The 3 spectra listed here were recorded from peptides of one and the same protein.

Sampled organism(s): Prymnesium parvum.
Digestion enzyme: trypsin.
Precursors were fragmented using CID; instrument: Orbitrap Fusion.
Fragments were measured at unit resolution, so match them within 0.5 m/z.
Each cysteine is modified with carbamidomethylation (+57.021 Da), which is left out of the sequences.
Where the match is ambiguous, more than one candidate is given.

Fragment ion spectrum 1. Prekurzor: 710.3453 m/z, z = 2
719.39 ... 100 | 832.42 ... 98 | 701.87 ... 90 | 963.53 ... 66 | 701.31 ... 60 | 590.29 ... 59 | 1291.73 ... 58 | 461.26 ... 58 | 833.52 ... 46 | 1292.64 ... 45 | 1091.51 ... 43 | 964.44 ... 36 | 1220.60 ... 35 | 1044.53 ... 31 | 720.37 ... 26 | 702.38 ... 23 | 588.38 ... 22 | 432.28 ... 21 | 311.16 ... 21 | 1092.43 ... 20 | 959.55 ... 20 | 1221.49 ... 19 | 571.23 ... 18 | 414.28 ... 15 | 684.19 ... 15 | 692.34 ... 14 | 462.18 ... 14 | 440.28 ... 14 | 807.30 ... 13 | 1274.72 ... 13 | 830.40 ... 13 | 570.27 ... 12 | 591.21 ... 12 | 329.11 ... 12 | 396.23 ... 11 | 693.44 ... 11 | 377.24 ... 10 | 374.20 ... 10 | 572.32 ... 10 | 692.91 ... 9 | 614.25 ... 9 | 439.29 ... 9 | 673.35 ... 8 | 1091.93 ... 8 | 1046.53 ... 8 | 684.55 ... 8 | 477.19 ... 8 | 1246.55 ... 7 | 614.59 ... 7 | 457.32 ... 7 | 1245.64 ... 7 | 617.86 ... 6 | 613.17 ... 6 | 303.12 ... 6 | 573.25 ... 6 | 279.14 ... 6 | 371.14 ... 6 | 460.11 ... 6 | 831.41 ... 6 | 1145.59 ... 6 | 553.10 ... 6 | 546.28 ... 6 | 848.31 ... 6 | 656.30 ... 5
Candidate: KAEQMIEESAQR
Confidence: 99%
Next best: none
Peak annotations: 303.12 is y2, 311.16 is b3-H2O, 329.11 is b3, 374.20 is y3, 439.29 is b4-H2O, 440.28 is b4-NH3, 457.32 is b4, 461.26 is y4, 462.18 is y4 13C, 546.28 is y9++, 570.27 is b5-H2O, 571.23 is b5-NH3, 588.38 is b5, 590.29 is y5, 591.21 is y5 13C, 719.39 is y6, 720.37 is y6 13C, 830.40 is b7, 831.41 is b7 13C, 832.42 is y7, 833.52 is y7 13C, 959.55 is b8, 963.53 is y8, 964.44 is y8 13C, 1046.53 is b9, 1091.51 is y9, 1220.60 is y10, 1221.49 is y10 13C, 1245.64 is b11, 1291.73 is y11, 1292.64 is y11 13C

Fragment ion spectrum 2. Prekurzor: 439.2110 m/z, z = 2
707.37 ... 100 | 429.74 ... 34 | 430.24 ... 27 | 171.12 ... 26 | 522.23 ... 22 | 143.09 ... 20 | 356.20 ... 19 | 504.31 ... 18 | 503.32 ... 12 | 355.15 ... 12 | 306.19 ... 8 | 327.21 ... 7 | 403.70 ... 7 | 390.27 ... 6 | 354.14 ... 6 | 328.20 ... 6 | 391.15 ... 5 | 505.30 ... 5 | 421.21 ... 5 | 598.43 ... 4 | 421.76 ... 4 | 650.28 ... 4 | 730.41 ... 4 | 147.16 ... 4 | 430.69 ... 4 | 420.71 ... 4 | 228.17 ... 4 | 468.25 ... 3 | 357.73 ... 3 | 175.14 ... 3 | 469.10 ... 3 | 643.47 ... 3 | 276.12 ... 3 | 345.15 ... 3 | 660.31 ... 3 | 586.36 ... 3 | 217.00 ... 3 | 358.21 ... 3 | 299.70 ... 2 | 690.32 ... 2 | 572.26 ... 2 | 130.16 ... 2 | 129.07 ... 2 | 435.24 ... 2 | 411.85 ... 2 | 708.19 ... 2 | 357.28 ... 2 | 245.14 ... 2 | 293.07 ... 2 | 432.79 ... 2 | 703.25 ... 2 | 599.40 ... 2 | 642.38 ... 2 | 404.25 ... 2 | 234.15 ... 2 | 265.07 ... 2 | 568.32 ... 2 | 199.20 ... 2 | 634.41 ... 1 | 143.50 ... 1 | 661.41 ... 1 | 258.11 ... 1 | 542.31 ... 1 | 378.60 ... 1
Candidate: AVGQSEMR
Confidence: 99%
Next best: none
Peak annotations: 143.09 is a2, 171.12 is b2, 175.14 is y1, 228.17 is b3, 306.19 is y2, 354.14 is y6++, 356.20 is b4, 357.28 is b4 13C, 403.70 is y7++, 429.74 is precursor-H2O++, 435.24 is y3, 504.31 is y4-H2O, 522.23 is y4, 572.26 is b6, 650.28 is y5, 690.32 is y6-NH3, 707.37 is y6, 708.19 is y6 13C

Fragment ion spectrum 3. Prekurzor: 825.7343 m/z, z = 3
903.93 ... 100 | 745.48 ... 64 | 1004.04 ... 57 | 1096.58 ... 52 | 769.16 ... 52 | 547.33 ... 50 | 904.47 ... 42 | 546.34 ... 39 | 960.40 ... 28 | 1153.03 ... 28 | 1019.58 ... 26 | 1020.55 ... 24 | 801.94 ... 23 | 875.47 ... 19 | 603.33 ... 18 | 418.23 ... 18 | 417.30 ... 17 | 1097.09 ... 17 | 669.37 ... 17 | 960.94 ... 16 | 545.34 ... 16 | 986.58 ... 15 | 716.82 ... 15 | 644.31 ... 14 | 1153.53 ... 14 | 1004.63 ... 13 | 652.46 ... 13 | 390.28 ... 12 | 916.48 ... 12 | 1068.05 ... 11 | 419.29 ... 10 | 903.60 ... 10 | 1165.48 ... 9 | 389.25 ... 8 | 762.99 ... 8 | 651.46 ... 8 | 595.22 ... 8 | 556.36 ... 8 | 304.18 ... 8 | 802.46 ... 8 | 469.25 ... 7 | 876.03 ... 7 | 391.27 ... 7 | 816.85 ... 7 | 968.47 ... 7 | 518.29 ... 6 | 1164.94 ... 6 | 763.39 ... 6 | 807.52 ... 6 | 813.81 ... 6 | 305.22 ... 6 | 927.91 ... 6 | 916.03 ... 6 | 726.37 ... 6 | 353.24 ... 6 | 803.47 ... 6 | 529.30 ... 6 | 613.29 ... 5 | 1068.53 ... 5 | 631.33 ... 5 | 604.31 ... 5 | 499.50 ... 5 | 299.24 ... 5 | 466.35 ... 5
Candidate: AVLGQSLGFIPVEHCAESSQSMK
Confidence: 99%
Next best: none
Peak annotations: 469.25 is b5, 556.36 is b6, 603.33 is y16+++, 651.46 is b7-H2O, 652.46 is b7-NH3, 669.37 is b7, 726.37 is b8, 745.48 is y13++, 769.16 is y21+++, 801.94 is y14++, 875.47 is y15++, 903.93 is y16++, 960.40 is y17++, 968.47 is b10-H2O, 986.58 is b10, 1004.04 is y18++, 1068.05 is y19++, 1096.58 is y20++, 1153.03 is y21++, 1165.48 is b22++

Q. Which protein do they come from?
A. Calmodulin (AB1Y20_022751, A0AB34JJV4).